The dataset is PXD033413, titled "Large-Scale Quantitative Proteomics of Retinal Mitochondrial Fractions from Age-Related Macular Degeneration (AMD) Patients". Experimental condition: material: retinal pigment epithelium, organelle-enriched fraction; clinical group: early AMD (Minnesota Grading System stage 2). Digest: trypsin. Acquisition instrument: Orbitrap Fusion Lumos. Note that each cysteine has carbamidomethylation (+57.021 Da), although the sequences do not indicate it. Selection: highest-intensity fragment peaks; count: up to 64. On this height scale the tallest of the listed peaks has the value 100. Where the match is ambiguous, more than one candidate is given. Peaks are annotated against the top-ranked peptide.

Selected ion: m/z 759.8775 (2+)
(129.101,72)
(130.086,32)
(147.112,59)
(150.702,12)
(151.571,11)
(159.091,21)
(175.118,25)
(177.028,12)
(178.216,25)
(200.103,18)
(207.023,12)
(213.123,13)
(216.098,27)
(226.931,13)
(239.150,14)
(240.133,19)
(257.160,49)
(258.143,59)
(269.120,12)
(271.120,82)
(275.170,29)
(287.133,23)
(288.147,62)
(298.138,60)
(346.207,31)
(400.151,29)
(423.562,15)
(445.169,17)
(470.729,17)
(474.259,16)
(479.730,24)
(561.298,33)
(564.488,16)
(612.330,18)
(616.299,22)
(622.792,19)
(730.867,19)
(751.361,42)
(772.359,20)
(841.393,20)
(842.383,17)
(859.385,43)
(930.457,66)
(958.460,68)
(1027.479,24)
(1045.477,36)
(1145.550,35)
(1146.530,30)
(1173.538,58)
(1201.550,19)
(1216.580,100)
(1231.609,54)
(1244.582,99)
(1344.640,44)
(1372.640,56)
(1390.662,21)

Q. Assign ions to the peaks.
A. y1 +K = 147.112; y2 +Q = 275.170; y3 +A = 346.207; y4 +Q = 474.259; y5 +S = 561.298; y12 = 1231.609; y12 2+ = 616.299; b2 +MR = 288.147; b6 = 612.330; b7 +C = 772.359; b8 +S = 859.385; b9 +V = 958.460; b9 2+ = 479.730; b10 +S = 1045.477; b11 +Q = 1173.538; b12 +A = 1244.582; b12 2+ = 622.792; b13 +Q = 1372.640; y1-H2O = 129.101; y1-NH3 = 130.086; y2-H2O = 257.160; y2-NH3 = 258.143; b2-NH3 = 271.120; b8-H2O = 841.393; b9-H2O 2+ = 470.729; b10-H2O = 1027.479; a9 = 930.457; a11 = 1145.550; a12 = 1216.580; a13 = 1344.640; prec-NH3 2+ = 751.361; int. QA = 200.103; int. SQ = 216.098; int. SQA-H2O = 269.120; int. SQA = 287.133

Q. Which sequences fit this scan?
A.
  MRPGVACSVSQAQK: firm

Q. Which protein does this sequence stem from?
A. Large ribosomal subunit protein uL6 (RPL9, P32969), residues 128 to 141.